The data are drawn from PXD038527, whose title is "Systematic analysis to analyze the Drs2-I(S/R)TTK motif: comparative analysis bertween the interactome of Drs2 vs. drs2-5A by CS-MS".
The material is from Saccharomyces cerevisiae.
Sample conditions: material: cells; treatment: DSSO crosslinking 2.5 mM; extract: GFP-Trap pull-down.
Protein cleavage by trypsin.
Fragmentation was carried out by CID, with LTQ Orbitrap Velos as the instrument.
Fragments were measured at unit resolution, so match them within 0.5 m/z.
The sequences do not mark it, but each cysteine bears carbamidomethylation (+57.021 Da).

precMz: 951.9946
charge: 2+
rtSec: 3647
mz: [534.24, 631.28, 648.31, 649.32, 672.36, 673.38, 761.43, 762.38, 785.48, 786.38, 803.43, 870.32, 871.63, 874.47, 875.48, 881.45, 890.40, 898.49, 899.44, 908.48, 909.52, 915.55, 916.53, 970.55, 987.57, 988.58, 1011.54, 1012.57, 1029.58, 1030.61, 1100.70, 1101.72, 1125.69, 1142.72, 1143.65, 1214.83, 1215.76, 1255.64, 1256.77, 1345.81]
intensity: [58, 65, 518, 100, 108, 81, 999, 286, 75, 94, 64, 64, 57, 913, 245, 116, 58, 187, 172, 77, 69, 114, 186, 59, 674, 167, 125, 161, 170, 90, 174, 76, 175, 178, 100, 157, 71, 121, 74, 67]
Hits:
  LLSEDMNLLIINEETR (prob. 99%)
Modifications: none | Chemical formula: C81H139N21O29S | Error: -1.1 ppm | Explained intensity: 89% | Cleavages seen: 8 of 15 | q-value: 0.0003 | From protein: Phospholipid-transporting ATPase DRS2 (DRS2, P39524) | Location: 851-866
Peak labels: 534.24 (y4) | 648.31 (y5) | 761.43 (y6) | 874.47 (y7) | 987.57 (y8) | 1100.70 (y9) | 1214.83 (y10) | 1345.81 (y11) | 803.43 (b7) | 916.53 (b8) | 1029.58 (b9) | 1142.72 (b10) | 1255.64 (b11) | 631.28 (y5-NH3) | 970.55 (y8-NH3) | 672.36 (b6-NH3) | 785.48 (b7-H2O) | 786.38 (b7-NH3) | 898.49 (b8-H2O) | 1011.54 (b9-H2O) | 1012.57 (b9-NH3) | 1125.69 (b10-NH3) | 649.32 (y5 isotope) | 762.38 (y6 isotope) | 875.48 (y7 isotope) | 988.58 (y8 isotope) | 1030.61 (b9 isotope) | 1101.72 (y9 isotope) | 1143.65 (b10 isotope) | 1215.76 (y10 isotope) | 1256.77 (b11 isotope)